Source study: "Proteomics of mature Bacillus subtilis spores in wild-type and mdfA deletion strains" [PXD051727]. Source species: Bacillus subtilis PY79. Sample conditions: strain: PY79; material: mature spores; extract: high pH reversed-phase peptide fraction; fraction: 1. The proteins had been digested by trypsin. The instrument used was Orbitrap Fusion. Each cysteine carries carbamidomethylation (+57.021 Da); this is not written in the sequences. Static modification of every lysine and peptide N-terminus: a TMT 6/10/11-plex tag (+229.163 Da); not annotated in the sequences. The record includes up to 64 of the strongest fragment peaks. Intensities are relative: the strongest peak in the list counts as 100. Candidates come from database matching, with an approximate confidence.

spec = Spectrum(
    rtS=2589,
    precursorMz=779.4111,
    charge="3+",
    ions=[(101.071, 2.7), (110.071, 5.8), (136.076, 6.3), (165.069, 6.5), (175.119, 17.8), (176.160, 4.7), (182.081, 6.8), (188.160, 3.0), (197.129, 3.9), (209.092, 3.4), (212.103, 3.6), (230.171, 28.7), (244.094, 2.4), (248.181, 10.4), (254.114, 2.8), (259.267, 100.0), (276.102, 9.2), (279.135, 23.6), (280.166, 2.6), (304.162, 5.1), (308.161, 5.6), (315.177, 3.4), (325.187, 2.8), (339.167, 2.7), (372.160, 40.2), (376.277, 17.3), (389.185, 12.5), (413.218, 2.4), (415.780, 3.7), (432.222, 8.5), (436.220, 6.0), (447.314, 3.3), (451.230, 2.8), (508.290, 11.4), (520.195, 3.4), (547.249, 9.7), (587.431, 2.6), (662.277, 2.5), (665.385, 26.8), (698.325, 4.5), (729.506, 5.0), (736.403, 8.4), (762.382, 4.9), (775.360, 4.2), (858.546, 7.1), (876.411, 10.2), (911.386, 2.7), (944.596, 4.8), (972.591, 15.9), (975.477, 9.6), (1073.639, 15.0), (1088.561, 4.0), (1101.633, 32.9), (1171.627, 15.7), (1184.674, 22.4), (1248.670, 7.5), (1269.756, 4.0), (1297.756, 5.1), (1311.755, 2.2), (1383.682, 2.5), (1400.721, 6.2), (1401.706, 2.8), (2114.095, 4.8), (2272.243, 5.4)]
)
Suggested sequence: KAAENEM(ox)IVTLDDQER 99%
Mods: oxidation on M7
Formula: C92[13C]8H168N24[15N]2O35S
Monoisotopic mass: 2335.2095 Da
Intensity explained: 35%
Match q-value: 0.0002
Organism: Bacillus subtilis
Measured neutral mass: 2335.211 Da
Order taken from the database: none
Peak assignments: 101.07 imm. Q, 175.12 y1, 230.17 intact tag, 304.16 y2, 432.22 y3, 547.25 y4, 587.43 b1, 662.28 y5, 729.51 b3, 775.36 y6, 858.55 b4, 876.41 y7, 944.60 a5, 972.59 b5, 975.48 y8, 1073.64 a6, 1088.56 y9, 1101.63 b6, 1184.67 b7-CH4SO, 1248.67 b7, 1297.76 b8-CH4SO